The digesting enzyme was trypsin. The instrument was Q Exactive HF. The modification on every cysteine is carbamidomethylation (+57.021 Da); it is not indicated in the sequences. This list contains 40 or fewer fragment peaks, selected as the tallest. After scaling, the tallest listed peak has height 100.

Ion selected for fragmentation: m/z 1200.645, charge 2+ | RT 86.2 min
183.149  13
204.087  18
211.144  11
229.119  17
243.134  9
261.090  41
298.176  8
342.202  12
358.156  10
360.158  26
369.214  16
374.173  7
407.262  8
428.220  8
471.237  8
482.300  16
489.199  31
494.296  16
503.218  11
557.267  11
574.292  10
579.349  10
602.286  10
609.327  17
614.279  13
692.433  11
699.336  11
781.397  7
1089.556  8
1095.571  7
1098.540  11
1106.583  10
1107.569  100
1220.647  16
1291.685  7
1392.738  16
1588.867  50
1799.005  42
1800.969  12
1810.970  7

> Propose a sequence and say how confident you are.
MEVELPLPVTALPGTATAN(+0.98)AYIK
Est. probability: 0.99

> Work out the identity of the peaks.
1107.569 is y11+, 1588.867 is y16+, 1799.005 is y18+, 261.090 is b2+, 489.199 is b4+, 360.158 is b3+, 609.327 is y5+, 229.119 is internal-EV, 1392.738 is y14+, 1220.647 is y12+, 494.296 is y4+, 369.214 is internal-PVTA, 482.300 is internal-PVTAL, 183.149 is internal-LP-CO, 342.202 is internal-VEL, 211.144 is internal-LP, 699.336 is b6+, 574.292 is a5+, 602.286 is b5+, 579.349 is internal-PLPVTA, 243.134 is internal-EL, 1089.556 is y11-H2O+, 298.176 is internal-PVT, 407.262 is internal-PLPV, 1291.685 is y13+, 781.397 is y7+